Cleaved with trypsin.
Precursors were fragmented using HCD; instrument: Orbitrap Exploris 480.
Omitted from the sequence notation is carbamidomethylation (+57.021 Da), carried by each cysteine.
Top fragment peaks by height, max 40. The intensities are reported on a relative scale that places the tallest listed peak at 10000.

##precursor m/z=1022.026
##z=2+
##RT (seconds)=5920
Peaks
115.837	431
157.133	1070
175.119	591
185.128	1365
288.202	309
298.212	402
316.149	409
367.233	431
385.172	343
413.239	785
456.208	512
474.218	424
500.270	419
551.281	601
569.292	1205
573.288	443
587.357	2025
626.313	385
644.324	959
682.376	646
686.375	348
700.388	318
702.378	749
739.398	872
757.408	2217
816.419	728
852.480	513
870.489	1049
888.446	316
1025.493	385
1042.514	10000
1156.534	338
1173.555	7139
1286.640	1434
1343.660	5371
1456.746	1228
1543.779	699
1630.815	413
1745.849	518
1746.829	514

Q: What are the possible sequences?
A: AIIDSSLGIMPENN[Deamidated]GEIIR (prob. 98%)

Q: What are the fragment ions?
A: y9 at 1042.514 | y10 at 1173.555 | y12 at 1343.660 | b8 at 757.408 | y11 at 1286.640 | b2 at 185.128 | y13 at 1456.746 | b6-H2O at 569.292 | a2 at 157.133 | b9 at 870.489 | b8-H2O at 739.398 | b4 at 413.239 | y6 at 702.378 | y7 at 816.419 | y14 at 1543.779 | b7-H2O at 682.376 | y1 at 175.119 | y16 at 1745.849 | b9-H2O at 852.480 | b5 at 500.270 | y15 at 1630.815 | int(IDS) at 316.149 | b3 at 298.212 | y9-NH3 at 1025.493 | y10-NH3 at 1156.534 | b7 at 700.388 | y2 at 288.202

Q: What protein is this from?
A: Ribosome-recycling factor (frr, A0A6N2VAX6, Bacteroides intestinalis), residues 83 to 101.

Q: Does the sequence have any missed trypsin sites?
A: Missed sites: 0.

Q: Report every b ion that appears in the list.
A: b2, b3, b4, b5, b7, b8 and b9.

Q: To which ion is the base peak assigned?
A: Peak m/z 1042.514 -> y9: the last 9 residues (PENNGEIIR), charge 1+.